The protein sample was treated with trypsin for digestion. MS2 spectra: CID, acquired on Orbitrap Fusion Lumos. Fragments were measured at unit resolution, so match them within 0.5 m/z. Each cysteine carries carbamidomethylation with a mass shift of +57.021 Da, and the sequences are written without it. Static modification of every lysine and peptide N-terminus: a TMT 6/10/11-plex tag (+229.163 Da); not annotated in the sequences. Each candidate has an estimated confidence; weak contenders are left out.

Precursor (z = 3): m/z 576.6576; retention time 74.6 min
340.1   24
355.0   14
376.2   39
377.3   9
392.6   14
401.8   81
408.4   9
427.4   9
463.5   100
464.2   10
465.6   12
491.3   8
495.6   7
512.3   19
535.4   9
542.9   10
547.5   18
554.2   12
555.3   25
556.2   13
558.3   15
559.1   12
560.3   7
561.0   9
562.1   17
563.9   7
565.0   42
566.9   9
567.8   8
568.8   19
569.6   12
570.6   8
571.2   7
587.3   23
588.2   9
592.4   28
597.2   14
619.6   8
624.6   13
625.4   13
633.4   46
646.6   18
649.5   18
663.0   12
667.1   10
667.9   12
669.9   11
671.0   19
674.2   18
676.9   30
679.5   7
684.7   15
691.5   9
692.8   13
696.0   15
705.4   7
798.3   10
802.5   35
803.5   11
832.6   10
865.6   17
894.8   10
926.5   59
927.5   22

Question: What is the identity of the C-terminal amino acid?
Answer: K, lysine.

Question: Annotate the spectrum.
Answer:
y1	376.2
y1 M+1	377.3
y5(2+)	401.8
y2	463.5
b7(2+)	512.3
b8(2+)	568.8
b3	587.3
b3 M+1	588.2
y3	592.4
b9(2+)	633.4
b10(2+)	676.9
y4	705.4
b5	798.3
y5	802.5
y5 M+1	803.5
b6	926.5
b6 M+1	927.5

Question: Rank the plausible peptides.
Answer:
  ELDPNQPLESK - 99%

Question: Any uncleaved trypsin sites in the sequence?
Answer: There are none.

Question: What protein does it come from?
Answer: E3 ubiquitin-protein ligase PDZRN3 (PDZRN3, Q9UPQ7), residues 828 to 838.

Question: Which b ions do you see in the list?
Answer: b3, b5, b6, b7, b8, b9 and b10.

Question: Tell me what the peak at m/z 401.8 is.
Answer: The annotation at m/z 401.8 is y5(2+), which stands for the last 5 residues (PLESK), charge 2+.